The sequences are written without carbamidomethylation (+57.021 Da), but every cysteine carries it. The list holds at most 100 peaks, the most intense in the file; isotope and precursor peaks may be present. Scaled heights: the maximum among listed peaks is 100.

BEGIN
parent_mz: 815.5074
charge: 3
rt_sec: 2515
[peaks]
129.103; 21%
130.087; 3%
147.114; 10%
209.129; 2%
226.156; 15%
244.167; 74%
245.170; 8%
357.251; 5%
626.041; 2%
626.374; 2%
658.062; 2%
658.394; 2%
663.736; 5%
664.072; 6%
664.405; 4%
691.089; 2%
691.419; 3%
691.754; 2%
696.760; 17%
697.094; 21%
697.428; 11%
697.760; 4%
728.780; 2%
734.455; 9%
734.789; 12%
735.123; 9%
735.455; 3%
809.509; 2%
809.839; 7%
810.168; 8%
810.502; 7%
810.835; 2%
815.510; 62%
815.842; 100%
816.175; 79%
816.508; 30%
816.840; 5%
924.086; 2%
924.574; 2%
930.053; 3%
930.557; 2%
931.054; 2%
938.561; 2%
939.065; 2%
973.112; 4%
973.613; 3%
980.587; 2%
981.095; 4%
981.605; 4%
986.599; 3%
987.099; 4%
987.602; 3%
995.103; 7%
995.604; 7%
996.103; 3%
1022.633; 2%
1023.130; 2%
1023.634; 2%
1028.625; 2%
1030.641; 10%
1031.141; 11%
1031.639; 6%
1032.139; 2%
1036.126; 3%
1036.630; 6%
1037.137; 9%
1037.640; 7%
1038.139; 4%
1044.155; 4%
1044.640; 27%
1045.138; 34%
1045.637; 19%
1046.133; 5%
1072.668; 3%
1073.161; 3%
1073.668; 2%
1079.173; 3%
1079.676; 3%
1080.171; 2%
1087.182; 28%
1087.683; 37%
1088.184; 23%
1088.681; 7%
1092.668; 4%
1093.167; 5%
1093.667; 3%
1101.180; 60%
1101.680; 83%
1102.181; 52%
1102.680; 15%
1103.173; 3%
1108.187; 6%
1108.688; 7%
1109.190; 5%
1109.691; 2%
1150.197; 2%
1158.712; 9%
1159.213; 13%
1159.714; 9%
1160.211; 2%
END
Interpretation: KTAAQVLIRFHIQRNVIVIPK
Certainty: very high
Formula: C113H194N34O26
Precursor error: +4.1 ppm
Share of listed intensity explained: 74%
Backbone bonds with an ion: 9 of 20
From protein: Aldo-keto reductase family 1 member B10 (AKR1B10, O60218)
Protein positions: 243-263
Taxon: Homo sapiens
Neutral mass: 2443.500 Da
Ions assigned:
147.11  y1+
244.17  y2+
357.25  y3+
973.11  y16++
1072.67  y18++
1108.19  y19++
1158.71  y20++
938.56  b16++
995.10  b17++
1044.64  b18++
1101.18  b19++
129.10  y1-H2O+
130.09  y1-NH3+
226.16  y2-H2O+
1150.20  y20-NH3++
930.05  b16-NH3++
1036.13  b18-NH3++
1092.67  b19-NH3++
809.51  parent-H2O+++
809.84  parent-NH3+++
815.51  parent+++
245.17  y2+ 13C
810.17  parent-NH3+++ 13C
810.50  parent-NH3+++ 13C2
810.84  parent-NH3+++ 13C3
815.84  parent+++ 13C
816.18  parent+++ 13C2
816.51  parent+++ 13C3
930.56  b16-NH3++ 13C
931.05  b16-NH3++ 13C2
939.07  b16++ 13C
973.61  y16++ 13C
995.60  b17++ 13C
996.10  b17++ 13C2
1036.63  b18-NH3++ 13C
1037.14  b18-NH3++ 13C2
1037.64  b18-NH3++ 13C3
1045.14  b18++ 13C
1045.64  b18++ 13C2
1046.13  b18++ 13C3
1073.16  y18++ 13C
1073.67  y18++ 13C2
1093.17  b19-NH3++ 13C
1093.67  b19-NH3++ 13C2
1101.68  b19++ 13C
1102.18  b19++ 13C2
1102.68  b19++ 13C3
1108.69  y19++ 13C
1109.19  y19++ 13C2
1109.69  y19++ 13C3
1159.21  y20++ 13C
1159.71  y20++ 13C2
1160.21  y20++ 13C3

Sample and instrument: Organism: Homo sapiens. The sample was digested using trypsin. The fragments were produced by HCD.